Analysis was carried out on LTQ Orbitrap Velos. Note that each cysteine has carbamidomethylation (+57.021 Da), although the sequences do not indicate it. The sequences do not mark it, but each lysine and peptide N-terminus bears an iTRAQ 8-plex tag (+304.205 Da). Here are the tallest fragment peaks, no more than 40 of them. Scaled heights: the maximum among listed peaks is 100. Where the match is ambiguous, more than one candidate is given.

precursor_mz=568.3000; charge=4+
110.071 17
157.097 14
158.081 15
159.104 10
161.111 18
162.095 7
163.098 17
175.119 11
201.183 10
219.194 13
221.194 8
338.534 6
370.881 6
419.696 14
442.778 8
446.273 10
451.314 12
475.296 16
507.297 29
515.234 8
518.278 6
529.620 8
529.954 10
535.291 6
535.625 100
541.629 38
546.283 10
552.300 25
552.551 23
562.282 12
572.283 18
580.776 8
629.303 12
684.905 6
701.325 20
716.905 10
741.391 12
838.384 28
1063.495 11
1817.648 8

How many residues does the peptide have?
It contains 13 residues.

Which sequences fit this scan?
M(ox)KEPPPQHEFSYR (99%)

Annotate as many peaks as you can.
b3 2+ = 507.30 | y6 = 838.38 | precursor-CH4SO 4+ = 552.30 | precursor-CH4SO 4+ M+1 = 552.55 | y5 = 701.33 | y4 = 572.28 | immonium H = 110.07 | y6 2+ = 419.70 | y10 2+ = 629.30 | y8 = 1063.50 | y1 = 175.12 | b7 2+ = 716.91 | y9 2+ = 580.78 | b2 2+ = 442.78